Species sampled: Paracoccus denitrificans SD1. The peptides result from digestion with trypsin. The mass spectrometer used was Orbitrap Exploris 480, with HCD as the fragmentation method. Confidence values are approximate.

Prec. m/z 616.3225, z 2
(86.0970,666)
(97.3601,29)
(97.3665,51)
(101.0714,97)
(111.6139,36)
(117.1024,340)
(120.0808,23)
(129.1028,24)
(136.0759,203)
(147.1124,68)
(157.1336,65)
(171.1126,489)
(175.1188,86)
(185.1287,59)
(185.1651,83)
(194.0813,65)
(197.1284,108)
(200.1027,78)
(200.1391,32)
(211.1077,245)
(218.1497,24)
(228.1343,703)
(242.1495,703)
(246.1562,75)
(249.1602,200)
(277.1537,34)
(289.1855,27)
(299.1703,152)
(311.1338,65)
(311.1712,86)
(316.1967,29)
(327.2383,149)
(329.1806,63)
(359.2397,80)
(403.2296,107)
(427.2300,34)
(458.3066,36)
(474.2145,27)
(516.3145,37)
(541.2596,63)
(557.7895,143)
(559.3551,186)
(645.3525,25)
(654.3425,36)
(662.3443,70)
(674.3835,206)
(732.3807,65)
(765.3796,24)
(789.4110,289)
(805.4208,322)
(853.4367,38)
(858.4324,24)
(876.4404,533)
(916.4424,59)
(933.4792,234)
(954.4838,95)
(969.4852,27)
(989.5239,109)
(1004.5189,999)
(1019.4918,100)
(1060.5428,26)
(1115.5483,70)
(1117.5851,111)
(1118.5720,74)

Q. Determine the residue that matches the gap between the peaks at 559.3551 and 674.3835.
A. Gap 115.0284: aspartate (D), residue mass 115.0269.

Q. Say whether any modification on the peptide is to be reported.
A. No.

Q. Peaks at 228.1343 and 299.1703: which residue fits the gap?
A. The gap equals 71.0360 and corresponds to alanine (A), which has a residue mass of 71.0371.

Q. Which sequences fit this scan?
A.
* VQAQMDTVIAR (90%)

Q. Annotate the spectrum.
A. Imm-L/I 86.10, Imm-Q 101.07, int IA-CO 157.13, y1 175.12, int IA 185.13, int QA 200.10, a2 200.14, b2-NH3 211.11, b2 228.13, y2 246.16, b3 299.17, y6-NH3^2 329.18, y3 359.24, b4 427.23, y4 458.31, y10-H2O^2 557.79, y5 559.36, y6 674.38, y7 805.42, y8 933.48, y9 1004.52, y10-NH3 1115.55
Apparently also in the isolation window: LGALSGSEINAAK/2 at m/z 615.84, with y1 147.11, b2 171.11, y2 218.15, b3 242.15, y3 289.19, y4 403.23, y5 516.31, y6 645.35, y8 789.41, y9 876.44, y10 989.52, y12 1117.59